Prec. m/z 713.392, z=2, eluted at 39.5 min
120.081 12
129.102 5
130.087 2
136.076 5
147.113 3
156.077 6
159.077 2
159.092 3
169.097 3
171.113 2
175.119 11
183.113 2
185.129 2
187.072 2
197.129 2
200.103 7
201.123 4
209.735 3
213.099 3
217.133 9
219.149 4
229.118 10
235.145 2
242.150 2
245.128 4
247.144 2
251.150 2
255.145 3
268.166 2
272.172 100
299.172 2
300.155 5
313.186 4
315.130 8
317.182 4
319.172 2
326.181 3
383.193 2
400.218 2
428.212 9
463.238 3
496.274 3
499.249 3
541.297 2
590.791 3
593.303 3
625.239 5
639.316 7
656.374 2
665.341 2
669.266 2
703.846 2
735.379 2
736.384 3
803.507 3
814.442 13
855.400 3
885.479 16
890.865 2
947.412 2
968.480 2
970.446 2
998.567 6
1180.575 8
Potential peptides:
#1 LDAQLATGGIVDPR - 99%
Modifications: none; Chemical formula: C61H104N18O21; Backbone bonds with an ion: 8 of 13; Protein's organism: Homo sapiens; Precursor neutral mass: 1424.769 Da; Residues the ladder does not order: L1-D2, T7-G8, G9-D12
Peaks accounted for:
272.172 y2+
885.479 y9+
814.442 y8+
175.119 y1+
229.118 b2+
428.212 b4+
315.130 int(DAQ)
200.103 int(AQ)
998.567 y10+
300.155 b3+
201.123 a2+
313.186 int(AQL)
255.145 y2-NH3+
185.129 int(LA)
656.374 y6+
242.150 int(QL)
400.218 a4+
187.072 int(DA)
159.077 int(TG)
541.297 b5+
171.113 int(GI)

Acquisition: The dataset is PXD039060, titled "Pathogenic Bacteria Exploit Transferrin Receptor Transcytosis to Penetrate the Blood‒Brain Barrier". Source organism: Homo sapiens. The proteins had been digested by trypsin. Acquisition: HCD on Q Exactive HF.